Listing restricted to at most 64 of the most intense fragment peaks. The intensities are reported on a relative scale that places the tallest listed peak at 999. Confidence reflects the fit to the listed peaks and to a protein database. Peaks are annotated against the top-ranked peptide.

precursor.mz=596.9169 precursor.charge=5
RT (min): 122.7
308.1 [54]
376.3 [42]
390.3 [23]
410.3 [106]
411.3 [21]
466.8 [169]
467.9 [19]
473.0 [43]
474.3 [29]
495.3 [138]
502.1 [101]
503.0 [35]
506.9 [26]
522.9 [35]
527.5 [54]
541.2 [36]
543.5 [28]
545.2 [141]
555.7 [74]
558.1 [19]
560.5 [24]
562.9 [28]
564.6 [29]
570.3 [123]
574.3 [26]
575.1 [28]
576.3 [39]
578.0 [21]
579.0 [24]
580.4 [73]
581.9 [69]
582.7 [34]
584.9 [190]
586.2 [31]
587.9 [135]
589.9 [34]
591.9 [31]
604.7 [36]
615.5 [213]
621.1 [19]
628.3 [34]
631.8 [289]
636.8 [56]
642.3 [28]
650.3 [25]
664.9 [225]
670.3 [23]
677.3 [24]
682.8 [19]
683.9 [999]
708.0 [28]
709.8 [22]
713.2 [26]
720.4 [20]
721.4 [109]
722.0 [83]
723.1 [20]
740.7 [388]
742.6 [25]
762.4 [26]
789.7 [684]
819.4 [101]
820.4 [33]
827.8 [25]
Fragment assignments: 376.3 y(1); 584.9 y(8)^2; 722.0 y(11)^2; 570.3 y(13)^3; 631.8 y(15)^3; 683.9 y(17)^3; 740.7 y(19)^3; 502.1 b(3); 615.5 b(4); 762.4 b(5); 819.4 b(6); 410.3 b(6)^2; 466.8 b(7)^2; 495.3 b(8)^2; 664.9 y(9)^2 or y(16)^3; 503.0 b(3) isotope; 820.4 b(6) isotope
Best match: [TMT6plex]-SNAIFGLGVLAEHGGC[Carbamidomethyl]PAQDHFPK[TMT6plex]
Est. probability: 0.99
Other possibilities: none
Modifications: a TMT 6/10/11-plex tag on the N-terminus, carbamidomethylation on C16 and a TMT 6/10/11-plex tag on K24 | Elemental formula: C128[13C]8H208N34[15N]2O37S | Mass error: +1.7 ppm | Explained intensity: 57% | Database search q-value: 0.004 | Neutral mass: 2979.548 Da | Residues whose order the peaks leave open: S1-A3, L10-A11, E12-H13, G14-C16, P17-P23

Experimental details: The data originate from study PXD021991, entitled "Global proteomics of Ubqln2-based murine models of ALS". Species in the dataset: Homo sapiens and Mus musculus. Sample details: material: hippocampus; tmt channels: Ubqln2 knockout and wild type littermates mixed; method: TMT10-plex SPS-MS3, Orbitrap Fusion; fraction: 2. The proteins were cleaved with trypsin. Precursors were fragmented using CID. Low-resolution MS/MS; allow 0.5 m/z on fragment masses.